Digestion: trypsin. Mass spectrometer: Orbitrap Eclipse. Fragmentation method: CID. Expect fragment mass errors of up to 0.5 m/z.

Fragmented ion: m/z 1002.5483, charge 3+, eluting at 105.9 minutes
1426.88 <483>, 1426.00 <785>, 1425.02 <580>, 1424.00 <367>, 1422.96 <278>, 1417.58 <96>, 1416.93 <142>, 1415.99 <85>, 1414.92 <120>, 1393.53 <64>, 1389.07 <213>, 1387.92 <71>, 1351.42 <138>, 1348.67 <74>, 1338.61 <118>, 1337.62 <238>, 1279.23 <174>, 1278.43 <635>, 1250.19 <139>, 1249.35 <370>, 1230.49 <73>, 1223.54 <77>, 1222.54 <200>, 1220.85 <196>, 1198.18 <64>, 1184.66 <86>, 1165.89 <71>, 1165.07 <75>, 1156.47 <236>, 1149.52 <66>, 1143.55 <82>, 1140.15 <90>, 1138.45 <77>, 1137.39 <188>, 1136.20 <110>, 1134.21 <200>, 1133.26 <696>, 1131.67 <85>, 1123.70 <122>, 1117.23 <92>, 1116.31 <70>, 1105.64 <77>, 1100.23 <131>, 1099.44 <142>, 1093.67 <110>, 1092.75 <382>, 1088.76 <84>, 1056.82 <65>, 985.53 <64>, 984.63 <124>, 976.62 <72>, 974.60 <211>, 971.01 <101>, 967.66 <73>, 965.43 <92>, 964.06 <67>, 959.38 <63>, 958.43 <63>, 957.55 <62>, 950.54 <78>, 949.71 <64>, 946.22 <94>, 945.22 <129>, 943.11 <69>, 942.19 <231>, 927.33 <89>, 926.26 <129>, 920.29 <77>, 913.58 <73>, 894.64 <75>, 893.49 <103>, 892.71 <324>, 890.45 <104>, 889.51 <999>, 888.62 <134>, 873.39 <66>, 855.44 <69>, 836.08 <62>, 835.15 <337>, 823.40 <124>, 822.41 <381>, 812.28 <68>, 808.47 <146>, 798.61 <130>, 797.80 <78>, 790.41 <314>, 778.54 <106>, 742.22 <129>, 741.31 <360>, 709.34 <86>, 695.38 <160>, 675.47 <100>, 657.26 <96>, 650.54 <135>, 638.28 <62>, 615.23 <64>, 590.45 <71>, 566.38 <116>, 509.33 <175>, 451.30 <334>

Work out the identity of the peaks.
ion	m/z
y1 +K[TMTpro]	451.30
y2 +D	566.38
y3 +E	695.38
y4 +L	808.47
y6 +EW	1123.70
y7++ +K[TMTpro]	778.54
y8++ +I	835.15
y9++ +D	892.71
y13++	1092.75
y16++ +PTD	1249.35
b2 +[TMTpro]-GF	509.33
b5 +PTD	822.41
b9	1222.54
b10 +D	1337.62
b12++ +IK[TMTpro]	942.19
b14++ +EW	1099.44
b15++ +L	1156.47
b16++ +E	1220.85
b17++ +D	1278.43
y6-H2O	1105.64
b5 isotope	823.40
b9 isotope	1223.54
b10 isotope	1338.61

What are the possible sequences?
1. [TMTpro]-GFPTDATLDDIK[TMTpro]EWLEDK[TMTpro], probability 99%